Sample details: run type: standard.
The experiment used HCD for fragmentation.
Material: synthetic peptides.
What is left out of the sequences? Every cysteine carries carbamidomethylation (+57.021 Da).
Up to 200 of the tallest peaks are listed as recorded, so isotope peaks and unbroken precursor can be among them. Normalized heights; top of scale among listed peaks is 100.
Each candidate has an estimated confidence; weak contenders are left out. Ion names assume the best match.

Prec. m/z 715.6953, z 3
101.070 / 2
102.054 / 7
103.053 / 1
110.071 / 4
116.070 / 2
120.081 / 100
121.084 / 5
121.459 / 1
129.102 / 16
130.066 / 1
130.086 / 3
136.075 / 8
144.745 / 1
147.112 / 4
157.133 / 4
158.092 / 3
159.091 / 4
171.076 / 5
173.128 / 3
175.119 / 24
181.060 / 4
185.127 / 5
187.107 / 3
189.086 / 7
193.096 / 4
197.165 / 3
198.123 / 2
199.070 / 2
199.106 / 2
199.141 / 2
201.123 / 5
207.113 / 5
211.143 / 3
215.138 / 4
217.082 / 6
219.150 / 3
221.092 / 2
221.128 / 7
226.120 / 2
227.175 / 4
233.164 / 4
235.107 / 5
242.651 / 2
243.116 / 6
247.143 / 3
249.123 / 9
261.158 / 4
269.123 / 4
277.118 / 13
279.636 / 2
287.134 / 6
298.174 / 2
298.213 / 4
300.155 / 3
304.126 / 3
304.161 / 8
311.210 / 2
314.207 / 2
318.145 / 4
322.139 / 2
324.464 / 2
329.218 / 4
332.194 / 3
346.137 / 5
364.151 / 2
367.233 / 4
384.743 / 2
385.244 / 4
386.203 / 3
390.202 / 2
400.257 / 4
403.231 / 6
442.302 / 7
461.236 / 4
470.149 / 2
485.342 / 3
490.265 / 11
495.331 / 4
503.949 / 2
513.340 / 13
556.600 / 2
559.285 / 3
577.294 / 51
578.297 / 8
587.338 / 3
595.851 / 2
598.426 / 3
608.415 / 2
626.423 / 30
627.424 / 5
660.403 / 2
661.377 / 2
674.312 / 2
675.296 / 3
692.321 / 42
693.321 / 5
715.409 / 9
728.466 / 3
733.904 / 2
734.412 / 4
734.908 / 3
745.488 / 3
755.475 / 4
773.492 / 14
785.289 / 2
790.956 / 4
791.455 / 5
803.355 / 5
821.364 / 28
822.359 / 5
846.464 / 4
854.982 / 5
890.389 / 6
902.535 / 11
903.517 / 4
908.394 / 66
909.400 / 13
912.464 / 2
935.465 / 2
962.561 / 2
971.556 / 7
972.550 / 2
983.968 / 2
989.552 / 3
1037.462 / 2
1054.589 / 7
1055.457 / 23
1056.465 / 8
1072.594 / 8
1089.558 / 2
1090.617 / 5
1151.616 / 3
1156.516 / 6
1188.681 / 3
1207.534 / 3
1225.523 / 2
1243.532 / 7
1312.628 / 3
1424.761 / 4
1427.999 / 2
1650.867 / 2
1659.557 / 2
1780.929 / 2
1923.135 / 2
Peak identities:
  175.119 y1 +R
  304.161 y2 +E
  403.231 y3 +V
  490.265 y4 +S
  577.294 y5 +S
  692.321 y6 +D
  821.364 y7 +E
  908.394 y8 +S
  1055.457 y9 +F
  1156.516 y10 +T
  1243.532 y11 +S
  329.218 b3 +KSI
  442.302 b4 +L
  513.340 b5 +A
  626.423 b6 +L
  773.492 b7 +F
  902.535 b8 +E
  1090.617 b10 +ST
  158.092 y1-NH3
  287.134 y2-NH3
  386.203 y3-NH3
  559.285 y5-H2O
  674.312 y6-H2O
  675.296 y6-NH3
  803.355 y7-H2O
  890.389 y8-H2O
  1037.462 y9-H2O
  1225.523 y11-H2O
  198.123 b2-H2O
  199.106 b2-NH3
  311.210 b3-H2O
  495.331 b5-H2O
  608.415 b6-H2O
  755.475 b7-H2O
  971.556 b9-H2O
  1072.594 b10-H2O
  912.464 b17-H2O²⁺
  485.342 a5
  598.426 a6
  157.133 internal-LA-CO
  171.076 internal-ST-H2O
  173.128 internal-SI-CO
  185.127 internal-LA
  187.107 internal-SV
  189.086 internal-ST
  199.070 internal-ES-H2O
  201.123 internal-SI
  207.113 internal-FS-CO
  217.082 internal-ES
  221.128 internal-TF-CO
  227.175 internal-IL
  233.164 internal-LF-CO
  235.107 internal-FS
  249.123 internal-TF
  261.158 internal-LF
  277.118 internal-FE
  298.213 internal-ILA
  314.207 internal-SIL
  332.194 internal-ALF
  346.137 internal-FES-H2O
  364.151 internal-FES
  385.244 internal-SILA
  390.202 internal-LFE
  461.236 internal-ALFE
  102.054 immonium E
  120.081 immonium F
  121.084 immonium F+i
  578.297 y5+i
  627.424 b6+i
  693.321 y6+i
  909.400 y8+i
  1056.465 y9+i
Candidate: KSILALFESTFSEDSSVER 0.99
Calculated mass: 2144.0637 Da; Bonds covered: 16 of 18; Observed mass: 2144.064 Da; Residues whose order the peaks leave open: K1-I3